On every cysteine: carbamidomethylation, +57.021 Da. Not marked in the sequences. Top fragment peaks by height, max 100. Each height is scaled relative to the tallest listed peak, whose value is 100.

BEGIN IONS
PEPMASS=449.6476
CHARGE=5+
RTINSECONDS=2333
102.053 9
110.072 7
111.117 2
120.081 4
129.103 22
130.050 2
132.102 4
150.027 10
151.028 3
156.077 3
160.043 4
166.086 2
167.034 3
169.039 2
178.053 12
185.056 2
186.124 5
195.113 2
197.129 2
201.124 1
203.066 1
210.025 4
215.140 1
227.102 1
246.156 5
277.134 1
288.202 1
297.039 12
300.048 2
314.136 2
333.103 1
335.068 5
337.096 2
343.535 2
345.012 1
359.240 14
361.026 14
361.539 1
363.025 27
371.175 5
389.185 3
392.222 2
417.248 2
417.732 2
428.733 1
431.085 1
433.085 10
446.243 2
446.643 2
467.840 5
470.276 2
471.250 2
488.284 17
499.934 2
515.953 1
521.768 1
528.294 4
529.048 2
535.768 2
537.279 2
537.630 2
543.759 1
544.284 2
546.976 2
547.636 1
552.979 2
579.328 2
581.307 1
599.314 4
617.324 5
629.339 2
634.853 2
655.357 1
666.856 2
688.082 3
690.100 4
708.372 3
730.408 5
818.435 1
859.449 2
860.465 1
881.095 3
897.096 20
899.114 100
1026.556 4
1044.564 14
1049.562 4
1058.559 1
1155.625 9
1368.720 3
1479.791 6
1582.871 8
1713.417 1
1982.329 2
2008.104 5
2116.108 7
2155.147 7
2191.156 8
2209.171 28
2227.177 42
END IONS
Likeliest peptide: KDSEKLKEEIGKELEELRA
P(correct): 99%
Could also be: -
Modifications: none | Monoisotopic mass: 2243.2009 Da | Mass error: +0.3 ppm | Source protein: Apolipoprotein A-IV (APOA4, P06727) | Position in protein: 93-111 | Observed mass: 2243.202 Da | Residues whose order the peaks leave open: D2-S3, E4-K5, L6-K7
Peaks accounted for: 166.09 = b3^2, 227.10 = b2-17, 246.16 = y2, 314.14 = b3-17, 359.24 = y3, 446.24 = parent-17^5, 470.28 = y4-18, 471.25 = y4-17, 488.28 = y4, 535.77 = b9-17^2, 544.28 = b9^2, 552.98 = y14^3, 579.33 = y10^2, 599.31 = y5-18, 617.32 = y5, 629.34 = b11^2, 708.37 = y12^2, 730.41 = y6, 859.45 = y7, 1026.56 = y9-18, 1044.56 = y9, 1049.56 = y18-18^2, 1058.56 = y18^2, 2116.11 = y18, 2155.15 = b18

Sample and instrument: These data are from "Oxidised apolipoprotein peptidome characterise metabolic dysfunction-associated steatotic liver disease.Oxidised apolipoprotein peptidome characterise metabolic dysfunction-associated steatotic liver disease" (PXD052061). Sample from Homo sapiens. The sample: material: serum. Note that the peptides were measured with no protease digestion. What were the spectra measured on? Q Exactive.